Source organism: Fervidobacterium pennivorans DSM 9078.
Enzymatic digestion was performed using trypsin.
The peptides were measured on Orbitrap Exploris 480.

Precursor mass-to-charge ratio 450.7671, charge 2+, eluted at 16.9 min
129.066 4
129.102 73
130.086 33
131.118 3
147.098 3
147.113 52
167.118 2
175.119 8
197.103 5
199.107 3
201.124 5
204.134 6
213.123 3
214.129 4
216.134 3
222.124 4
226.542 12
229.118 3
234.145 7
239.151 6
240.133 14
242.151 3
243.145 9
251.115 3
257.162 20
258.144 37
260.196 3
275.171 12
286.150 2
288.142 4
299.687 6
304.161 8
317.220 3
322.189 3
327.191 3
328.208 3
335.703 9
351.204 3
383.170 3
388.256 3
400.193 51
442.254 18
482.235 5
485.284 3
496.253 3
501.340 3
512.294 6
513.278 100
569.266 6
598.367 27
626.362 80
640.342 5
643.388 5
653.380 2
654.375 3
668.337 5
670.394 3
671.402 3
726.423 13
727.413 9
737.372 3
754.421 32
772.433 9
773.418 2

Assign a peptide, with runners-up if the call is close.
GRADIIQK
ID confidence: 99%

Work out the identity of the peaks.
147.113	y1
275.171	y2
388.256	y3
501.340	y4
214.129	b2
400.193	b4
513.278	b5
626.362	b6
754.421	b7
129.102	y1-H2O
130.086	y1-NH3
257.162	y2-H2O
258.144	y2-NH3
197.103	b2-NH3
383.170	b4-NH3
496.253	b5-NH3
485.284	a5
598.367	a6
726.423	a7
442.254	precursor-NH3++
201.124	DI-CO internal
229.118	DI internal
242.151	IQ internal

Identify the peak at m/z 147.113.
m/z 147.113 is identified as y1, representing the last residue (K), charge 1+.